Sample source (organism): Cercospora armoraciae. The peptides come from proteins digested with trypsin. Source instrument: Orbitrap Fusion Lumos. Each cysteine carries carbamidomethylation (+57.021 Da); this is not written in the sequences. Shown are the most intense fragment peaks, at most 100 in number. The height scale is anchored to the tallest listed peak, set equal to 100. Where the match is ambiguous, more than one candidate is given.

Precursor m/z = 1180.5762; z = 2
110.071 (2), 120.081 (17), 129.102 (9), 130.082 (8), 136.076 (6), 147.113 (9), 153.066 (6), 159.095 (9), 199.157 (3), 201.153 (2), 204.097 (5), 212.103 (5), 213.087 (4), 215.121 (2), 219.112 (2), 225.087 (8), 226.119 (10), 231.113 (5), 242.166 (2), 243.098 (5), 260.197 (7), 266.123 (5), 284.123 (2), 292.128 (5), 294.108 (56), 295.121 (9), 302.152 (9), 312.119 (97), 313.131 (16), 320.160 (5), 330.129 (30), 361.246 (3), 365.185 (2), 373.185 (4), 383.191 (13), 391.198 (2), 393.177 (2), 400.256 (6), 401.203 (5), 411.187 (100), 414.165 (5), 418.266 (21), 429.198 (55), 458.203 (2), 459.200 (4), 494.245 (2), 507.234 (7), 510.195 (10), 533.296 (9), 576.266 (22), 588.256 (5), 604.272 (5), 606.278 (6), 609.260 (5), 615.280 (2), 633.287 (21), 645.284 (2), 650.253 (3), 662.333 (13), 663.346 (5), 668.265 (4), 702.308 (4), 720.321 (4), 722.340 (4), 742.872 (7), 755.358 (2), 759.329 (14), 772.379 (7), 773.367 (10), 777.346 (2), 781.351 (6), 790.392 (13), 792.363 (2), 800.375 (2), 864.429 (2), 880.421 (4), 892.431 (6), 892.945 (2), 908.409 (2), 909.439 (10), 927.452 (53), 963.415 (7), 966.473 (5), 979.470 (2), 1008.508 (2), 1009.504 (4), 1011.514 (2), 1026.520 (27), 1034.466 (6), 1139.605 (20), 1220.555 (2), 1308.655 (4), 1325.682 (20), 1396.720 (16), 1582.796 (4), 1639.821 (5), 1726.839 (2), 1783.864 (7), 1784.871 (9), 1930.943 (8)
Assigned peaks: {"y1": 147.113, "y2": 260.197, "y3": 361.246, "y4": 418.266, "y5": 533.296, "y6": 662.333, "y7": 790.392, "y8": 927.452, "y9": 1026.520, "y10": 1139.605, "y11": 1325.682, "y11^2": 663.346, "y12": 1396.720, "y13": 1582.796, "y14": 1639.821, "y15": 1726.839, "y16": 1783.864, "y17": 1930.943, "y1-18": 129.102, "y4-18": 400.256, "y7-18": 772.379, "y7-17": 773.367, "y8-18": 909.439, "y9-18": 1008.508, "y11-17": 1308.655, "b3-18": 226.119, "int FGS": 292.128, "int SVFG": 391.198, "int HQED": 510.195, "imm. H": 110.071, "imm. F": 120.081, "y16 isotope": 1784.871}
Match: AATSVFGSGWAWLVHQEDGTLK
Confidence in the match: 90%
Modified residues: none
Error: -9.3 ppm
Share of listed intensity explained: 34%
Order not fixed by the main ion series: A1-V5